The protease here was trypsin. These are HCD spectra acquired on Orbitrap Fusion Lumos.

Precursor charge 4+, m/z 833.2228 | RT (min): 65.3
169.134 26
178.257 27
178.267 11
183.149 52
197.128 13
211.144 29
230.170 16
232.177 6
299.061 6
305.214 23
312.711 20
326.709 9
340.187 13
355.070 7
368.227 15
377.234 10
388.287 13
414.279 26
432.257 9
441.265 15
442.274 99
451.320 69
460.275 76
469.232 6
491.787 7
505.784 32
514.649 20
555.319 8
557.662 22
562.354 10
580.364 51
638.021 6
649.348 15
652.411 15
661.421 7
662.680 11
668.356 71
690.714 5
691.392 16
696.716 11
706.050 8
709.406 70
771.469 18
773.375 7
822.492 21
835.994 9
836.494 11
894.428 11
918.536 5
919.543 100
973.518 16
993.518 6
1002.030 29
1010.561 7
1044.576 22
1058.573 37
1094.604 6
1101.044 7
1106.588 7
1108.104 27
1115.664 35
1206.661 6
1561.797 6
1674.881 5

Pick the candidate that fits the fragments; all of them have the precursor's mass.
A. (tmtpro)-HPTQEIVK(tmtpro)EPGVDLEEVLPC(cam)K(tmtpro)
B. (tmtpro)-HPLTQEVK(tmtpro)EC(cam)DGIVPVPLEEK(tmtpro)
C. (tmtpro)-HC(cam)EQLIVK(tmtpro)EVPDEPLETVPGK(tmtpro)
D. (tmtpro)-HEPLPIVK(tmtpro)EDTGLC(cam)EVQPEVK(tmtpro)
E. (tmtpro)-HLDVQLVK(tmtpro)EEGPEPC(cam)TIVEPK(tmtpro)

Candidate B: (tmtpro)-HPLTQEVK(tmtpro)EC(cam)DGIVPVPLEEK(tmtpro). How many b and y ions does each candidate match? 9 for A, 26 for B, 2 for C, 3 for D and 3 for E.

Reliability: near certain, 99%
Annotation: 451.320 -> y1, 580.364 -> y2, 709.406 -> y3, 822.492 -> y4, 919.543 -> y5, 460.275 -> y5++, 1115.664 -> y7, 442.274 -> b1, 652.411 -> b3, 326.709 -> b3++, 377.234 -> b4++, 441.265 -> b5++, 1010.561 -> b6, 505.784 -> b6++, 555.319 -> b7++, 771.469 -> b8++, 514.649 -> b8+++, 835.994 -> b9++, 557.662 -> b9+++, 973.518 -> b11++, 649.348 -> b11+++, 1002.030 -> b12++, 668.356 -> b12+++, 1058.573 -> b13++, 706.050 -> b13+++, 1108.104 -> b14++, 562.354 -> y2-H2O, 691.392 -> y3-H2O, 368.227 -> b4-H2O++, 432.257 -> b5-H2O++, 414.279 -> a1, 169.134 -> int. VP-CO, 183.149 -> int. PL-CO, 197.128 -> int. VP, 211.144 -> int. PL, 340.187 -> int. PLE, 469.232 -> int. PLEE, 661.421 -> int. EVK(tmtpro), 305.214 -> tag ion, 836.494 -> b9++ isotope